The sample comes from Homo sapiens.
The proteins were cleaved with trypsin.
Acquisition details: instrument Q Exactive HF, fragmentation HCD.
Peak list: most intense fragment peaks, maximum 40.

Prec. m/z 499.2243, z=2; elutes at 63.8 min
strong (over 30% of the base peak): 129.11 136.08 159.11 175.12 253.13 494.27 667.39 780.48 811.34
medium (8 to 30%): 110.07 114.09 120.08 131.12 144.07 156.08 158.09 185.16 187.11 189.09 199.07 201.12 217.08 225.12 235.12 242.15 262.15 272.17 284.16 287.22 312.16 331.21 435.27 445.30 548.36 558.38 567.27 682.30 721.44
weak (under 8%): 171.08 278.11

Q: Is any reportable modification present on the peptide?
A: No modification to report.

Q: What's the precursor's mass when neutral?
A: Subtract 1.00728 from the m/z and multiply the result by 2: 996.434 Da.

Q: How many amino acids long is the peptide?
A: The peptide has 8 residues.

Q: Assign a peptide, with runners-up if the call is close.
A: SVEDMNFR (firm, 98%)

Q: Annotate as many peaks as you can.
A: 175.12: y1, 567.27: y4, 682.30: y5, 811.34: y6, 187.11: b2, 158.09: y1-NH3, 159.11: a2, 120.08: imm(F)

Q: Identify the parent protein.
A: Formin-like protein 3 (FMNL3, Q8IVF7), residues 333 to 340; number of other genes with the same peptide: 1.

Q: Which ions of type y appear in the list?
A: y1, y4, y5 and y6.

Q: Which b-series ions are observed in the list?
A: b2.